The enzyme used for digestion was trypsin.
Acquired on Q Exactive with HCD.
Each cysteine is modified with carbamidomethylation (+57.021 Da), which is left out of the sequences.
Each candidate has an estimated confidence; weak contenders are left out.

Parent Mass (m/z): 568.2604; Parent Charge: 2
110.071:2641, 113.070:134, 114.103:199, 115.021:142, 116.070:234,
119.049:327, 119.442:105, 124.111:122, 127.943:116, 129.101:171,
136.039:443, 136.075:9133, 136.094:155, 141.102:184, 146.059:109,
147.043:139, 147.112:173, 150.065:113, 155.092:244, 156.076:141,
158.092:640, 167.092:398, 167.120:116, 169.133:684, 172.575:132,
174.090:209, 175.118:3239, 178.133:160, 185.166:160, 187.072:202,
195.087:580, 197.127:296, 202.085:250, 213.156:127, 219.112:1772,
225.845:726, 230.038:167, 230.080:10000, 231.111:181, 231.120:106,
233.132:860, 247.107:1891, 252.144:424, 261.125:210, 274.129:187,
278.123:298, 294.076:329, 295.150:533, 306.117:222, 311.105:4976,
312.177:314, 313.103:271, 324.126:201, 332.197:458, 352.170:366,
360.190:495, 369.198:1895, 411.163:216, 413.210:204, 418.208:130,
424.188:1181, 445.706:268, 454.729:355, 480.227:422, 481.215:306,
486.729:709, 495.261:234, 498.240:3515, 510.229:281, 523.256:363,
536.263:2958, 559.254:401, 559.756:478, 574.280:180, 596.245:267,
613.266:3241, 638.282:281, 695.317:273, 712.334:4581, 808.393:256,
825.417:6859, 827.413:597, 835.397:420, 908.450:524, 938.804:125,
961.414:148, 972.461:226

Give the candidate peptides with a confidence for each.
1. YM(+15.99)IVDEGHR [99%]

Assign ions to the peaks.
m/z 175.118: y1
m/z 312.177: y2
m/z 369.198: y3
m/z 498.240: y4
m/z 613.266: y5
m/z 712.334: y6
m/z 825.417: y7
m/z 413.210: y7 2+
m/z 972.461: y8
m/z 486.729: y8 2+
m/z 311.105: b2
m/z 424.188: b3
m/z 523.256: b4
m/z 638.282: b5
m/z 158.092: y1-NH3
m/z 295.150: y2-NH3
m/z 352.170: y3-NH3
m/z 480.227: y4-H2O
m/z 596.245: y5-NH3
m/z 808.393: y7-NH3
m/z 908.450: y8-CH4SO
m/z 454.729: y8-CH4SO 2+
m/z 247.107: b2-CH4SO
m/z 360.190: b3-CH4SO
m/z 574.280: b5-CH4SO
m/z 495.261: a4
m/z 536.263: parent-CH4SO 2+
m/z 559.254: parent-H2O 2+
m/z 167.092: internal GH-CO
m/z 187.072: internal EG
m/z 195.087: internal GH
m/z 233.132: internal M(+15.99)I-CO
m/z 261.125: internal M(+15.99)I
m/z 306.117: internal EGH-H2O
m/z 324.126: internal EGH
m/z 110.071: immonium H
m/z 136.075: immonium Y
m/z 559.756: parent-H2O 2+ M+1

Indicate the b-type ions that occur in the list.
b2, b3, b4 and b5.

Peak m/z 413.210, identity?
Assignment for m/z 413.210: y7 2+, i.e. the last 7 residues (IVDEGHR), charge 2+.

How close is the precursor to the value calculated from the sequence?
Against the calculated m/z of 568.2637, the error is -5.8 ppm.